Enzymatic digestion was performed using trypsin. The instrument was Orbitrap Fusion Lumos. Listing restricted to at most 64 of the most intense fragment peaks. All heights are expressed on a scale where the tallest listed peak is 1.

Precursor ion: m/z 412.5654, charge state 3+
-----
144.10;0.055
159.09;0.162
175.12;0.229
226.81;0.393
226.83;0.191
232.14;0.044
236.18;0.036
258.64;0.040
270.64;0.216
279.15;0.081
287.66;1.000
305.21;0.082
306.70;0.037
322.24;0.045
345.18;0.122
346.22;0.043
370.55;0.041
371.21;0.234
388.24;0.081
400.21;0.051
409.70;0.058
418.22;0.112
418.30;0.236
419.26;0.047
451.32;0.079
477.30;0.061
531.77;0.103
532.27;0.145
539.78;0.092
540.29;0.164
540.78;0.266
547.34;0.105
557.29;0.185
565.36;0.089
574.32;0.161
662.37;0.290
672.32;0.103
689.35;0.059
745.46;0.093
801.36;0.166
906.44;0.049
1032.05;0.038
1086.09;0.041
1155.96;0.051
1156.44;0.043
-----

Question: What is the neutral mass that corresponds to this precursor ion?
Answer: The calculation (m/z − 1.00728) × 3 returns 1234.674 Da.

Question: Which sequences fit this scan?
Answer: [TMTpro]-LEDWGRR
Estimated confidence: 99%

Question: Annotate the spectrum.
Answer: 175.12 is y1 | 388.24 is y3 | 574.32 is y4 | 287.66 is y4++ | 689.35 is y5 | 345.18 is y5++ | 409.70 is y6++ | 418.30 is b1 | 547.34 is b2 | 662.37 is b3 | 371.21 is y3-NH3 | 557.29 is y4-NH3 | 279.15 is y4-NH3++ | 672.32 is y5-NH3 | 801.36 is y6-NH3 | 400.21 is internal-WGR | 159.09 is immonium W | 305.21 is whole tag

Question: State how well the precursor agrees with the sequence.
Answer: Calculated m/z 412.5654 implies an error of 0.0 ppm.